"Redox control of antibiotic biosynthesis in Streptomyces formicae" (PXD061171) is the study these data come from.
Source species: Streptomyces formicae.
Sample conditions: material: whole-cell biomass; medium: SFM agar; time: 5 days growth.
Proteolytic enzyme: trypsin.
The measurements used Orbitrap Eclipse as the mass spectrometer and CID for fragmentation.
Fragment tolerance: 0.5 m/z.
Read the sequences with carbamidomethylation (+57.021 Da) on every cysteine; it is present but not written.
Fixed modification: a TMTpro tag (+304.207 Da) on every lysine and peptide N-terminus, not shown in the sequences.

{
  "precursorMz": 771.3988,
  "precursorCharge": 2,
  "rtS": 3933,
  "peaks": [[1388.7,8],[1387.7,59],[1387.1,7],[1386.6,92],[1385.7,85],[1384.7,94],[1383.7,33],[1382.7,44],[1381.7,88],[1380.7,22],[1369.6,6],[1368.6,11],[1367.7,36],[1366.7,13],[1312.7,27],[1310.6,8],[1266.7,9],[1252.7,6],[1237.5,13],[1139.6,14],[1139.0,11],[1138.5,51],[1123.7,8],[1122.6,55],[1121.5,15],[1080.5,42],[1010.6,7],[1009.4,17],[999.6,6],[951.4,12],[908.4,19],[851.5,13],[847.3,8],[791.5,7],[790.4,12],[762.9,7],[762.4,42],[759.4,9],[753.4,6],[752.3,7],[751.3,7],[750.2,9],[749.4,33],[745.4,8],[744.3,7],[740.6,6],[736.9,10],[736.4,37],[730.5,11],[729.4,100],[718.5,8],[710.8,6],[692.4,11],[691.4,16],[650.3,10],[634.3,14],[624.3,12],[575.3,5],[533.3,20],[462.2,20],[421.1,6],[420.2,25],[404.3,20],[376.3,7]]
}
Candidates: {"VETGPYEWTR": 0.99}
Modified residues: only the fixed ones | Chemical formula: C64[13C]7H105N15[15N]2O21 | Bond coverage: 8 of 9 | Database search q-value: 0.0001 | Protein: Uncharacterized protein (KY5_1857c, A0A291Q5V9) | Organism: Streptomyces formicae
Identified fragments:
y3+: 462.2
y6+: 851.5
y7+: 908.4
y8+: 1009.4
y9+: 1138.5
b1+: 404.3
b2+: 533.3
b3+: 634.3
b4+: 691.4
b6+: 951.4
b7+: 1080.5
b8+: 1266.7
b9+: 1367.7
y9-NH3+: 1121.5
a1+: 376.3
p-H2O++: 762.4
y8+ isotope: 1010.6
b9+ isotope: 1368.6